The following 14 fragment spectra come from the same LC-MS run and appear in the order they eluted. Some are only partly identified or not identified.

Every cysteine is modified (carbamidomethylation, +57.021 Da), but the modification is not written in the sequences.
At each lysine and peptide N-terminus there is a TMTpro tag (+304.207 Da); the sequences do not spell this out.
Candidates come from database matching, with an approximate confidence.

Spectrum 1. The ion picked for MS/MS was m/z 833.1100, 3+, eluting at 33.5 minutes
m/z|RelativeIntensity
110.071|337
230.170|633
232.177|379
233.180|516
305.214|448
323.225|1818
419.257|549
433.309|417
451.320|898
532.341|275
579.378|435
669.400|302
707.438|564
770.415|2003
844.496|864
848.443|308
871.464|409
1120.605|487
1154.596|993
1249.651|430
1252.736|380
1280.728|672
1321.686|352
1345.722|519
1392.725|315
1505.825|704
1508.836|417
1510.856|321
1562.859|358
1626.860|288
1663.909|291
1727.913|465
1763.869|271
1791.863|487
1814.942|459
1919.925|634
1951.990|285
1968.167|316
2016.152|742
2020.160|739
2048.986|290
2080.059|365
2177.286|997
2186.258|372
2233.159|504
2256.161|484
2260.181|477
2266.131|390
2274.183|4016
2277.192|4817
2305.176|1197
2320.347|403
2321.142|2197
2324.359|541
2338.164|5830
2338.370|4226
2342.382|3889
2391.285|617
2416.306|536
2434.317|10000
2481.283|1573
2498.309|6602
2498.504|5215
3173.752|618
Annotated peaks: none
Sequence: none found

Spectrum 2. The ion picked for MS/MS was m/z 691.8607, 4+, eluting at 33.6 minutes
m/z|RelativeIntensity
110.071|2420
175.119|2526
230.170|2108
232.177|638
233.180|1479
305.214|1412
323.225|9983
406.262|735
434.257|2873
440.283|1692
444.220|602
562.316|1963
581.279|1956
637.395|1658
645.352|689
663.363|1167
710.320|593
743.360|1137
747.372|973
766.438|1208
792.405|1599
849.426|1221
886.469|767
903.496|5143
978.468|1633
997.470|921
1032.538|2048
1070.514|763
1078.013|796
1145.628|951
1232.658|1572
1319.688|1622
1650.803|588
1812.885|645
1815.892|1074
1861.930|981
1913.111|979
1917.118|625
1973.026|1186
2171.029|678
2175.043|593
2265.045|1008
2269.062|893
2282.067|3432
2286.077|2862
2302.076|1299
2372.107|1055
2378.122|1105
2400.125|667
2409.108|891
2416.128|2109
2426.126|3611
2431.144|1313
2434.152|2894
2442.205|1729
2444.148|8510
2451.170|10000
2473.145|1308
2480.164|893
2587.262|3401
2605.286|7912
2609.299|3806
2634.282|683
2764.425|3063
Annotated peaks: none
Sequence: no confident match

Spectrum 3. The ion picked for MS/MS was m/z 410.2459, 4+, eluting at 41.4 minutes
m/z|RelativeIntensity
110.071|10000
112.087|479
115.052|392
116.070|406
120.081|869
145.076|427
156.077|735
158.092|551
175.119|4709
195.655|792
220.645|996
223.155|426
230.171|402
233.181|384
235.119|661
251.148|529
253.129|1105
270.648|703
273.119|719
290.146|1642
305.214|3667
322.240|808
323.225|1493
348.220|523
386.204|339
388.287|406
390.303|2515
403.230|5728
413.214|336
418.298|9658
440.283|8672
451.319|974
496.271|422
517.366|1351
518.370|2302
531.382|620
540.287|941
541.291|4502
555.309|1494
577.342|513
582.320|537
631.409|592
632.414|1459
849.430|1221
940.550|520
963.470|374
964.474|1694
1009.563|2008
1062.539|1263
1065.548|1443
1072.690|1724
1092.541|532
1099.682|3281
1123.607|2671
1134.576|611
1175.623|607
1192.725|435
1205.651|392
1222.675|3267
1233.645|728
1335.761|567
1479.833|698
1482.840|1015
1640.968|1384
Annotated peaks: none
Sequence: unassigned

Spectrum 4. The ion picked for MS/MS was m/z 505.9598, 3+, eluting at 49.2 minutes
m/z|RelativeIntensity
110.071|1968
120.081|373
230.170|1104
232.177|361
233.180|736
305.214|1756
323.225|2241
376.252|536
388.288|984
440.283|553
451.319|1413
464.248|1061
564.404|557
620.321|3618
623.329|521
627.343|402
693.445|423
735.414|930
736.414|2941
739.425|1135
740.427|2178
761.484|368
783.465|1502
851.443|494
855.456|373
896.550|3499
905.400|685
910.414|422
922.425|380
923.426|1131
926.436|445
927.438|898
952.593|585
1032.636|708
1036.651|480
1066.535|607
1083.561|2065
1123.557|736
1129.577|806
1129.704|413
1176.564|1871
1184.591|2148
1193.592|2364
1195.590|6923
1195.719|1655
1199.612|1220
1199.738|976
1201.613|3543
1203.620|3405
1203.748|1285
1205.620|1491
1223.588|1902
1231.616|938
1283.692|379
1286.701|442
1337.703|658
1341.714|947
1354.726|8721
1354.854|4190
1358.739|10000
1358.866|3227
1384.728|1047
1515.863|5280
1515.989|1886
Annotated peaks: none
Sequence: no reliable match

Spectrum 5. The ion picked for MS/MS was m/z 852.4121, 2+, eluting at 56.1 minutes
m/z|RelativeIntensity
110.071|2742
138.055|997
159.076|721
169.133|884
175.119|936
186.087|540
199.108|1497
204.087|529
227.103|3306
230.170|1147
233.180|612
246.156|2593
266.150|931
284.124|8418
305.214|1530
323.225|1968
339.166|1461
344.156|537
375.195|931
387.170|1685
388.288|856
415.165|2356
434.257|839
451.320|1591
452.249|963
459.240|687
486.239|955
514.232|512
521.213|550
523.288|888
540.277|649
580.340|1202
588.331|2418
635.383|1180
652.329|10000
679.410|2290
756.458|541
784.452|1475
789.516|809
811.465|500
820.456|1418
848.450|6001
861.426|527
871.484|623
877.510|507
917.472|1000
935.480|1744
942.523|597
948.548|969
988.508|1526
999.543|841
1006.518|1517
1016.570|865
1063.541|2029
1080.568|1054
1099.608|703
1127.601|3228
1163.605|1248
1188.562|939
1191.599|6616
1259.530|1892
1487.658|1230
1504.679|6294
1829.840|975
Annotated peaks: none
Sequence: unknown

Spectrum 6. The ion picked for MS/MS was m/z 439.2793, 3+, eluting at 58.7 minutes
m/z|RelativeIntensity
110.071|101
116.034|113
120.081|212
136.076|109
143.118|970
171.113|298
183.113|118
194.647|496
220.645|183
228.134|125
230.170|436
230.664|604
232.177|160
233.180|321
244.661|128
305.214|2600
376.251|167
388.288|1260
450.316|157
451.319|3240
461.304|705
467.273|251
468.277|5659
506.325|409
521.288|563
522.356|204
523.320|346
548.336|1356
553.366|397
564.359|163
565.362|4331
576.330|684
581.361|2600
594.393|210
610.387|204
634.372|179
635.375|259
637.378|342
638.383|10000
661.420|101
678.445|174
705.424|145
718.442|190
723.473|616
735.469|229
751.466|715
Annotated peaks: imm F = 120.081; intact tag = 305.214; b1 = 376.251; y1 = 451.319; y2 = 522.356; b2 = 523.320; b4-18 = 705.424
Sequence: AFLSAAK, very weak; or AFISAAK, very weak

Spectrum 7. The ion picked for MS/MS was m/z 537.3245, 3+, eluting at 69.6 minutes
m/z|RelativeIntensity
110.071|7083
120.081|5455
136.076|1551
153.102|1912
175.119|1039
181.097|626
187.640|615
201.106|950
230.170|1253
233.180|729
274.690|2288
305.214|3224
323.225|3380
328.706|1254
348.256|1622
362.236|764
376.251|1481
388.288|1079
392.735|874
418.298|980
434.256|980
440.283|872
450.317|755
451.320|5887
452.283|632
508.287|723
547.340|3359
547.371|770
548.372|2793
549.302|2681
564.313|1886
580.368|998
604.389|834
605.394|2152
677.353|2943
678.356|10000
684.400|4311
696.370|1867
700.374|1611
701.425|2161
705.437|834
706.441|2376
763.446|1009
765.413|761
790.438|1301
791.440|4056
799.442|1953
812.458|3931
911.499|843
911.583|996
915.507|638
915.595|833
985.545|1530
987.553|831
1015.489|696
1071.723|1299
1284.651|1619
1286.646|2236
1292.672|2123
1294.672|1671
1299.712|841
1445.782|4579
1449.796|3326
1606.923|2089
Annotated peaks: none
Sequence: not identified

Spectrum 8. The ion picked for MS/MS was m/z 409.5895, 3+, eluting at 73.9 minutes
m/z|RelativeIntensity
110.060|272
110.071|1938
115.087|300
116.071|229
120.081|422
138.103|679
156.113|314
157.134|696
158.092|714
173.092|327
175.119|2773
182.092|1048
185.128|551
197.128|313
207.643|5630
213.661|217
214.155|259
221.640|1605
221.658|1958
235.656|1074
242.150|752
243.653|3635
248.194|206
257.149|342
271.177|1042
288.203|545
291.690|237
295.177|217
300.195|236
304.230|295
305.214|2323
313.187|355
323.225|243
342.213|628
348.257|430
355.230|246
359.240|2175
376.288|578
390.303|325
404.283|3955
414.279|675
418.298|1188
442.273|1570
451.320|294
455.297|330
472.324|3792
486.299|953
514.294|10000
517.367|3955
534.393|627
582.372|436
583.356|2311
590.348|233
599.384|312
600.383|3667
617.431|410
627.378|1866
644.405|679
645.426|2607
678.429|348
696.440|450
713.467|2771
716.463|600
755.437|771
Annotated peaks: none
Sequence: unidentified

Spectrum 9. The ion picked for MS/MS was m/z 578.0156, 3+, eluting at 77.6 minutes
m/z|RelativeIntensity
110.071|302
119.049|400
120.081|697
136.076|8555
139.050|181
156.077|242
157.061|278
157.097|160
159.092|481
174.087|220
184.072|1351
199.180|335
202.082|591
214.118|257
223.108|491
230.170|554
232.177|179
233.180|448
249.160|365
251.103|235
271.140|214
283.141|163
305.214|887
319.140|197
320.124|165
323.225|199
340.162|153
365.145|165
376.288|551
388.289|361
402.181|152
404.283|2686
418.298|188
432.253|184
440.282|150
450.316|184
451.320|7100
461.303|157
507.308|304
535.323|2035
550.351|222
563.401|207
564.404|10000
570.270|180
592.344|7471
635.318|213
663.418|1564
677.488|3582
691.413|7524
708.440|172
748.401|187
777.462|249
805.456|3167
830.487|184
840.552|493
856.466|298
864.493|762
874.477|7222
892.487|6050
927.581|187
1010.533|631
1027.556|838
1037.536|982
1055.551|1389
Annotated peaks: imm Y = 136.076; int(GV) = 157.097; int(NS-28) = 174.087; int(NS-18) = 184.072; int(NS) = 202.082; int(VN) = 214.118; int(SY-28) = 223.108; int(SY) = 251.103; int(GVN) = 271.140; intact tag = 305.214; int(NSY) = 365.145; a1 = 376.288; int(MGVN) = 402.181; b1 = 404.283; y1 = 451.320; b2 = 535.323; y2 = 564.404; b3 = 592.344; a4 = 663.418; y3 = 677.488; b4 = 691.413; a5 = 777.462; b5 = 805.456; y4 = 840.552; a6 = 864.493; b6-18 = 874.477; b6 = 892.487; y5 = 927.581; a7 = 1027.556; b7-18 = 1037.536; b7 = 1055.551
Sequence: VMGVNSYILK, very strong

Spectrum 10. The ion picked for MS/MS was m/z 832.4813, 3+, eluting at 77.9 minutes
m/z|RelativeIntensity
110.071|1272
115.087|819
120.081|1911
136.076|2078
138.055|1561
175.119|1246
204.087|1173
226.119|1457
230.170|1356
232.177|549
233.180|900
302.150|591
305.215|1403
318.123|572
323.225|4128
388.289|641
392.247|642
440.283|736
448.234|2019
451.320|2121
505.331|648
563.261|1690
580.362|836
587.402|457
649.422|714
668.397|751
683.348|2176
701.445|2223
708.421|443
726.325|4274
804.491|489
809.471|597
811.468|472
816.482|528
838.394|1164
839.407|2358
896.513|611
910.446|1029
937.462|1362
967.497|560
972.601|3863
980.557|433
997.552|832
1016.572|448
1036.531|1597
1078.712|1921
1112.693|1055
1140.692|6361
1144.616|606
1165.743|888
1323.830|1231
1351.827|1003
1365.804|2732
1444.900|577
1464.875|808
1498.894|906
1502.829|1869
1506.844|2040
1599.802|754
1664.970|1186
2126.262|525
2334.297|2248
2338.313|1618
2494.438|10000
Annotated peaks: imm F = 120.081; intact tag = 305.215; y1 = 451.320; y2 = 580.362; y3 = 708.421; y4 = 809.471; y6 = 997.552; b4 = 1078.712; y7 = 1144.616; b5 = 1165.743; a6 = 1323.830; b6 = 1351.827; b7 = 1498.894
Sequence: KLLDSWFTSTQEK, strong

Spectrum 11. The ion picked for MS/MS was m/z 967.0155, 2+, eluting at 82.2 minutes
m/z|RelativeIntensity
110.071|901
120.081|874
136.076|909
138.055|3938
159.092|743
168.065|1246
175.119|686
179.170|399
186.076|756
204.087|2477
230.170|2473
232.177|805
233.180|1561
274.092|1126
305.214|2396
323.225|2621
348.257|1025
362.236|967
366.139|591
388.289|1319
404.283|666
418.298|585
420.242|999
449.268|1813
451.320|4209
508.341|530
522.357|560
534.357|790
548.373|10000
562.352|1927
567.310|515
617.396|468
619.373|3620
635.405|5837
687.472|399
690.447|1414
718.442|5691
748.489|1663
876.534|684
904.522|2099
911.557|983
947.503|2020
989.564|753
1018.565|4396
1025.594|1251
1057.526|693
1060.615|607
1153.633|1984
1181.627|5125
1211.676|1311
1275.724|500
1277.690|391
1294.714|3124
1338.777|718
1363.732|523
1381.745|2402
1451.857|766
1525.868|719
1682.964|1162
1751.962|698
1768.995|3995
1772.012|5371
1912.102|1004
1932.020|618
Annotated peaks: none
Sequence: none found

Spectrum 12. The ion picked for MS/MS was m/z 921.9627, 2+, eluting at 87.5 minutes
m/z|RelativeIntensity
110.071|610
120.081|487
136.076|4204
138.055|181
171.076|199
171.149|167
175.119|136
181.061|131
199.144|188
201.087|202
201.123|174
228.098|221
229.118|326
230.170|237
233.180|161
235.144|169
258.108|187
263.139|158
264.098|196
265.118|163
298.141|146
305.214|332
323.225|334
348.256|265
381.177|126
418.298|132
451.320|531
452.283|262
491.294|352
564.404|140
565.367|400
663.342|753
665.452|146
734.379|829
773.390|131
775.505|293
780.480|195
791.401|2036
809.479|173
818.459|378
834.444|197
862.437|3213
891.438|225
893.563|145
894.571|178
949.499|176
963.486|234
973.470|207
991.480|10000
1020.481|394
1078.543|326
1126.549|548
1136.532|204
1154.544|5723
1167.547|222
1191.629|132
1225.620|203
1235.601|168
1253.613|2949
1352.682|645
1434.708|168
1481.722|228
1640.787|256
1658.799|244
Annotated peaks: none
Sequence: unidentified
Several fragments fit a peptide of similar m/z: AAELEMELNEHSLVIDTLK, 3+, precursor 921.84. Ions: y1 = 451.320; y2 = 564.404; y3 = 665.452; y4 = 780.480; b5 = 818.459; y5 = 893.563; b6 = 949.499; b7 = 1078.543; b8 = 1191.629; b10 = 1434.708; b12 = 1658.799

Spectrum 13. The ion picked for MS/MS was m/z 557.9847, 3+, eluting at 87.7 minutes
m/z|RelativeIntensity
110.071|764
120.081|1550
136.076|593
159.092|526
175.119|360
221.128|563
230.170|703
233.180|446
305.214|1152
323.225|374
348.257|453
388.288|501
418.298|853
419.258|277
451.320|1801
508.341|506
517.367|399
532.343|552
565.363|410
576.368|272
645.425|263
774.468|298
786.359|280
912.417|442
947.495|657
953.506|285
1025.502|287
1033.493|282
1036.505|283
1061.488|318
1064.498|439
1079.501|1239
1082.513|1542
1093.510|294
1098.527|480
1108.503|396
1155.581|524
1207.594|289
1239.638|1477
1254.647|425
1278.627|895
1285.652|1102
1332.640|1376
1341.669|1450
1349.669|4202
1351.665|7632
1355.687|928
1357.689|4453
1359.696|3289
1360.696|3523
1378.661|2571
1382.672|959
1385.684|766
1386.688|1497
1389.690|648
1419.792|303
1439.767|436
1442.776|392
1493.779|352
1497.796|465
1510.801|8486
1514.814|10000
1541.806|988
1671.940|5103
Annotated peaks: none
Sequence: none found

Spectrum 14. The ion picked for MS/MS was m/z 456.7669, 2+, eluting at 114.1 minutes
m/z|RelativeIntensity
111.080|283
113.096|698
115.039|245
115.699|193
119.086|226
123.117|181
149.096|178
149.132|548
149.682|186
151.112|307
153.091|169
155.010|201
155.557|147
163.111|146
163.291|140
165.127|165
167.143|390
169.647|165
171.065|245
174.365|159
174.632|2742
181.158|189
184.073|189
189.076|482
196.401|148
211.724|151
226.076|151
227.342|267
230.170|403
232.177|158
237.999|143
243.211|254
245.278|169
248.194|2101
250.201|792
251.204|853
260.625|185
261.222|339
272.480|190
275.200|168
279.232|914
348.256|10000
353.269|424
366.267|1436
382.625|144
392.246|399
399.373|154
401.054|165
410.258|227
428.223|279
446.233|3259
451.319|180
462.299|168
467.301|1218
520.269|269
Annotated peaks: none
Sequence: unidentified

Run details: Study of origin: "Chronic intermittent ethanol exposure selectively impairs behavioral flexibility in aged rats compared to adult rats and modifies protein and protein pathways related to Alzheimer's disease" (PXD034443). Taxon: Rattus norvegicus. Conditions of this sample: material: hippocampus; time: aged (70 weeks old at start); tmt mix: ethanol gavage and water gavage rats; fraction: 20. Protease for the digest: trypsin. MS instrument: Q Exactive HF.